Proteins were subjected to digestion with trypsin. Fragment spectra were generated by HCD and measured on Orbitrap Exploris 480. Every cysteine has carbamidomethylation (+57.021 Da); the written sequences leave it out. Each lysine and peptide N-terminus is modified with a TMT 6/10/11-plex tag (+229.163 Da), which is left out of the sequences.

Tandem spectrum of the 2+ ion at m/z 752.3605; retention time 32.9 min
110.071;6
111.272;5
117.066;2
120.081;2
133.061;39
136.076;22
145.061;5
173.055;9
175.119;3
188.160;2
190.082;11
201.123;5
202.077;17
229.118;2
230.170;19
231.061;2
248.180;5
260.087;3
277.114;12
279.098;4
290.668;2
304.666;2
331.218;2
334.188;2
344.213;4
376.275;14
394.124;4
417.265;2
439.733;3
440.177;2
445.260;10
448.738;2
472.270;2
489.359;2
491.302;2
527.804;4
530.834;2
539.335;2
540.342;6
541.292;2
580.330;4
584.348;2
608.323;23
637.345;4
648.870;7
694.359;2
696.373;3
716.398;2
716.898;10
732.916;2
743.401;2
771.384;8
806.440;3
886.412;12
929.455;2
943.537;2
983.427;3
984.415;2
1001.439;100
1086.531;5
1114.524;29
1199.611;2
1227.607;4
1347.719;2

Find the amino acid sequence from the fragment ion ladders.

The precursor at m/z 752.3605, charge 2+, has a neutral mass of 1502.706 Da.

y-ion series, C-terminus onward, starting at 19.018 (water plus a proton):
y1 133.061: +114.043 = N
y2 190.082: +57.021 = G
y3 277.114: +87.032 = S
Delta (MH+ - last y): 1226.60 = an unassigned stretch

b ions, from the N-terminus, starting at a proton (1.007):
b1 344.213: +343.206 = N with the terminal +229.16
b2 445.260: +101.047 = T
b3 608.323: +163.063 = Y
b4 771.384: +163.061 = Y
b5 886.412: +115.028 = D
b6 1001.439: +115.027 = D
b7 1114.524: +113.085 = L/I
b8 1227.607: +113.083 = L/I
From the final b ion to the whole peptide (MH+ minus water): 258.10 = possibly E + E

Matched to NTYYDDLISGN, 1502.709 Da calc. Note that the steps do not separate L from I.

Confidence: confident
Fragment annotation:
ion	m/z
int(SG-CO)	117.066
y1+	133.061
immonium Y	136.076
int(SG)	145.061
y2-NH3+	173.055
y2+	190.082
int(IS)	201.123
int(DL)	229.118
cleaved tag	230.170
int(DD)	231.061
y3-NH3+	260.087
y3+	277.114
int(YD)	279.098
b1+	344.213
int(YDD)	394.124
a2+	417.265
b2+	445.260
a3+	580.330
b3+	608.323
b4+	771.384
b5+	886.412
b6-H2O+	983.427
b6-NH3+	984.415
b6+	1001.439
a7+	1086.531
b7+	1114.524
a8+	1199.611
b8+	1227.607